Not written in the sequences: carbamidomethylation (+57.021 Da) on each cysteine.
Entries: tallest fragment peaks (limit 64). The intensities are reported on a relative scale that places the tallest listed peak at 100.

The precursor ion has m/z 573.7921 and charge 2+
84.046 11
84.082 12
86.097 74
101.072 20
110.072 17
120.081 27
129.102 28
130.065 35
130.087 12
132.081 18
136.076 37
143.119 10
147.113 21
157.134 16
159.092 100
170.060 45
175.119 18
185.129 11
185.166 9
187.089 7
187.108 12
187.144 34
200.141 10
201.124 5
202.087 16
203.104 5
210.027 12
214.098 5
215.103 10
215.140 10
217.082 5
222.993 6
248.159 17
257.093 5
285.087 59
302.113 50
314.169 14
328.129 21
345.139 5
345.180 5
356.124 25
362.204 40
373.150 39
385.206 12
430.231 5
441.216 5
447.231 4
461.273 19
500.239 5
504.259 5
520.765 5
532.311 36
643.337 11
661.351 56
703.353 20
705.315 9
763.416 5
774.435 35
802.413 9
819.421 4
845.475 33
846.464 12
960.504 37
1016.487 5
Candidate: WDAIEAVNTK - 99%
Precursor mass error: -1.8 ppm; Matched intensity: 54%; Cleavages seen: 9 of 9; Precursor neutral mass: 1145.570 Da; Order not fixed by the main ion series: none
Annotation:
imm. W	159.09
imm. L/I	86.10
y6	661.35
b2	302.11
y3	362.20
b3	373.15
y9	960.50
y5	532.31
y7	774.44
y8	845.48
y1-H2O	129.10
y1	147.11
y4	461.27
y2	248.16
internal AI-CO	157.13
internal AIE	314.17
internal AIEA	385.21
y1-NH3	130.09
imm. K-NH3	84.08
y6-H2O	643.34
imm. E-H2O	84.05
internal AI	185.13
y3-NH3	345.18

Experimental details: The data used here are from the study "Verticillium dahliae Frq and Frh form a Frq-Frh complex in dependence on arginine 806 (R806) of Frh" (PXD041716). The sample was prepared from Verticillium dahliae JR2. Proteins were proteolysed with trypsin. The instrument was Q Exactive HF. These are deconvoluted peaks, so an ion of higher charge, the precursor included, can appear at its 1+ m/z.